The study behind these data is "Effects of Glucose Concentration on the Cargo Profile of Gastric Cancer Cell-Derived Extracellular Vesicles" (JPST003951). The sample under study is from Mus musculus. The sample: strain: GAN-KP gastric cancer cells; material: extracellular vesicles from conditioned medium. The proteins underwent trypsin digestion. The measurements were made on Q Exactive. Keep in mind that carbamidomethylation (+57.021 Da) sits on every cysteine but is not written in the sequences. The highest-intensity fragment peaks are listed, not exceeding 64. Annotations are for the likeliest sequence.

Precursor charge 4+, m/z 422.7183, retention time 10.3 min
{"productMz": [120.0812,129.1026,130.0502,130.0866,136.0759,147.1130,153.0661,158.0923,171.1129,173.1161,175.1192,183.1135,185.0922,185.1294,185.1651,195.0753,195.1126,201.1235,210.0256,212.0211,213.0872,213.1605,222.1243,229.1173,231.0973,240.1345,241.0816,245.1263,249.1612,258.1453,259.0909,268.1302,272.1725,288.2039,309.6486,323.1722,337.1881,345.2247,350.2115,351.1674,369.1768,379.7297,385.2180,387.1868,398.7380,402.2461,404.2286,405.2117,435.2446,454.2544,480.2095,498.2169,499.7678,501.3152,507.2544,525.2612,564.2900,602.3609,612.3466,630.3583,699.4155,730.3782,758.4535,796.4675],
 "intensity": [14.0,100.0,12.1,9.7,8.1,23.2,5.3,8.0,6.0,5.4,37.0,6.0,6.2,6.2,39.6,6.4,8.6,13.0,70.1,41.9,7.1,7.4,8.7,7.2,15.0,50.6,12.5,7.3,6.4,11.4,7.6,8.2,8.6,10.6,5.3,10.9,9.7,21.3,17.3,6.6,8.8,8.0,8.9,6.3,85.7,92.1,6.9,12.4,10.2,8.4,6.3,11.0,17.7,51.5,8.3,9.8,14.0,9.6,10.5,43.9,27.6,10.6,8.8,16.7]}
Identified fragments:
y1+ +R: 175.1192
y2+ +L: 288.2039
y3+ +G: 345.2247
y3++: 173.1161
y4+ +G: 402.2461
y5+ +V: 501.3152
y6+ +E: 630.3583
y7+ +K: 758.4535
y7++: 379.7297
b2+ +EK: 258.1453
y1-NH3+: 158.0923
y4-NH3+: 385.2180
y6-H2O+: 612.3466
y8-H2O++: 435.2446
y9-H2O++: 499.7678
y10-H2O++: 564.2900
b2-H2O+: 240.1345
b3-H2O+: 337.1881
internal EEK-H2O: 369.1768
internal EEK: 387.1868
Likeliest peptide: EKPSTEEEKEVGGLR
Confidence: 0.99
Modified residues: none | Elemental formula: C70H118N20O28 | Calculated mass: 1686.8424 Da | Precursor error: +1.0 ppm | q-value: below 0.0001 | Species: Mus musculus | Precursor neutral mass: 1686.844 Da | Order taken from the database: E1-K2, P3-E8